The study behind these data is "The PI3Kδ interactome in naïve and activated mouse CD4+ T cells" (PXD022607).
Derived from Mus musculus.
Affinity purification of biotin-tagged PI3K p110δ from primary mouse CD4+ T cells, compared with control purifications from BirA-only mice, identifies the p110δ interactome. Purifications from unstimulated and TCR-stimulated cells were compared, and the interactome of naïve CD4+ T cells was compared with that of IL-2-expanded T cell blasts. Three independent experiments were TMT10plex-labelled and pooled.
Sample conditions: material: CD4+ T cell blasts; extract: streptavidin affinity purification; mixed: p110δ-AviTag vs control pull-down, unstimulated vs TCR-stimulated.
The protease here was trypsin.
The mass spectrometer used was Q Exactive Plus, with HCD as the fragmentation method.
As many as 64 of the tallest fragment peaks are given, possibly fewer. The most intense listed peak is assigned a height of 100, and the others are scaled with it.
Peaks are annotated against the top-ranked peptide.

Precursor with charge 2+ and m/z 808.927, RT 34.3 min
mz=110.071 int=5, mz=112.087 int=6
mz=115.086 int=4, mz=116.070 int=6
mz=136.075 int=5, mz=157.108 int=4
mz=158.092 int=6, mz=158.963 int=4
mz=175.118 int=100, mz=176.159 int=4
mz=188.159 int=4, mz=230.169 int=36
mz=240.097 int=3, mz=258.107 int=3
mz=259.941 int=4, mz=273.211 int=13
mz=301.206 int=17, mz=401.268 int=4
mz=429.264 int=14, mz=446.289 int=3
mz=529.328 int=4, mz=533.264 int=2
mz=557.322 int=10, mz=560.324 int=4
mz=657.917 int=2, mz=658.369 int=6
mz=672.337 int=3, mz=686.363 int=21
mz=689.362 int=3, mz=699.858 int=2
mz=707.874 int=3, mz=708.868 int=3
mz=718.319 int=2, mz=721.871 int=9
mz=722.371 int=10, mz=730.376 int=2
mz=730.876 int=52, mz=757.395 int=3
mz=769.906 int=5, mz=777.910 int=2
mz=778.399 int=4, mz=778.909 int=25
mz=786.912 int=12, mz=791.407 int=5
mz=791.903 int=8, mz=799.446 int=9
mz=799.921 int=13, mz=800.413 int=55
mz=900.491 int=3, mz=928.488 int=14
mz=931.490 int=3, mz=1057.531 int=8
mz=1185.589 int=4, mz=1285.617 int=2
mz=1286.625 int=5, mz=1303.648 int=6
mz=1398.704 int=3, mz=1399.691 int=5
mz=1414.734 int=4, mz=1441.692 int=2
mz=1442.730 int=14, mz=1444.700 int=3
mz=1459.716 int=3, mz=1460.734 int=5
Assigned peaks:
  112.09 imm. R-NH3
  157.11 y(1)-H2O
  158.09 y(1)-NH3
  175.12 y(1)
  230.17 cleaved tag
  240.10 internal-QE-H2O
  258.11 internal-QE
  273.21 a(1)
  301.21 b(1)
  401.27 a(2)
  429.26 b(2)
  529.33 a(3)
  557.32 b(3)
  560.32 y(4)
  658.37 a(4)
  672.34 y(5)-NH3
  686.36 b(4)
  689.36 y(5)
  721.87 b(10)++
  722.37 b(10)++ M+1
  799.45 b(5)
  799.92 prec-H2O++
  800.41 prec-NH3++
  900.49 a(6)
  928.49 b(6)
  931.49 y(7)
  1057.53 b(7)
  1185.59 b(8)
  1286.63 b(9)
  1414.73 a(10)
  1442.73 b(10)
Call: [+229.1629]-AQQELEEQTRR (firm, 99%)
PTMs: a TMT 6/10/11-plex tag on the N-terminus | Elemental formula: C63[13C]4H114N21[15N]O24 | Monoisotopic mass: 1615.8481 Da | Explained intensity: 67% | Backbone bonds with an ion: 10 of 10 | From protein: Moesin (Msn, P26041) | Position in protein: 361-371 | Order not shown by the fragments: none